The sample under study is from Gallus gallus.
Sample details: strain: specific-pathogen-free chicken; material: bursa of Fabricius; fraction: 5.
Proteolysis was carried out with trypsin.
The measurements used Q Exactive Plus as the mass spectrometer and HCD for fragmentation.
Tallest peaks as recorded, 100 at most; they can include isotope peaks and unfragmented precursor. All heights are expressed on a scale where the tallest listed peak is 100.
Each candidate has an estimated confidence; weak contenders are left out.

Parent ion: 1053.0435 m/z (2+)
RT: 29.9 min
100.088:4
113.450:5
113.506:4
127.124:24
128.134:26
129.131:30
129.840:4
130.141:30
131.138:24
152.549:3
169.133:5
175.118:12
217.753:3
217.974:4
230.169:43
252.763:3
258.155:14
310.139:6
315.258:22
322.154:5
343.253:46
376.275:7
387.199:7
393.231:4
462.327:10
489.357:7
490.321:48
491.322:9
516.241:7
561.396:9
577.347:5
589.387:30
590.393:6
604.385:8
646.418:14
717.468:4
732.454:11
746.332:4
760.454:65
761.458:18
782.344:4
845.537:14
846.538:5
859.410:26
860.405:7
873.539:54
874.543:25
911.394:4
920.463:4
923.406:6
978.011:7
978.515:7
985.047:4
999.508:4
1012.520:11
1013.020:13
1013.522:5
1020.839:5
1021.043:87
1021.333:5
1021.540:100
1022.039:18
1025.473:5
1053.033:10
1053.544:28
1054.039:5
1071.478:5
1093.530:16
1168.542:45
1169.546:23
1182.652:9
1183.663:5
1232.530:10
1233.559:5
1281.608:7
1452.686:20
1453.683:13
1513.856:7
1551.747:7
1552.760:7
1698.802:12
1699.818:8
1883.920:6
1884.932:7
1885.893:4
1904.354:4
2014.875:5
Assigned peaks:
- 175.118: y1 +R
- 322.154: y2 +M[Oxidation]
- 923.406: y7
- 1232.530: y10 +PPD
- 343.253: b1 +[TMT6plex]-L
- 490.321: b2 +F
- 589.387: b3 +V
- 646.418: b4 +G
- 760.454: b5 +N
- 873.539: b6 +L
- 1182.652: b9 +PPD
- 258.155: y2-CH4SO
- 387.199: y3-CH4SO
- 516.241: y4-CH4SO
- 746.332: y6-CH4SO
- 859.410: y7-CH4SO
- 1168.542: y10-CH4SO
- 1452.686: y13-CH4SO
- 315.258: a1
- 462.327: a2
- 561.396: a3
- 732.454: a5
- 845.537: a6
- 1021.043: p-CH4SO++
- 1053.033: p++
- 310.139: PPD internal
- 230.169: whole tag
- 127.124: tag reporter
- 128.134: tag reporter
- 129.131: tag reporter
- 130.141: tag reporter
- 131.138: tag reporter
- 491.322: b2 M+1
- 590.393: b3 M+1
- 761.458: b5 M+1
- 846.538: a6 M+1
- 860.405: y7-CH4SO M+1
- 874.543: b6 M+1
- 1021.540: p-CH4SO++ M+1
- 1022.039: p-CH4SO++ M+2
- 1169.546: y10-CH4SO M+1
- 1183.663: b9 M+1
- 1453.683: y13-CH4SO M+1
Peptide matches:
1. [TMT6plex]-LFVGNLPPDITEEEM[Oxidation]R, probability 99%
Molecular formula: C90[13C]4H150N21[15N]O30S
Calculated monoisotopic mass: 2104.0713 Da
Matched intensity: 78%
Bond coverage: 9 of 15
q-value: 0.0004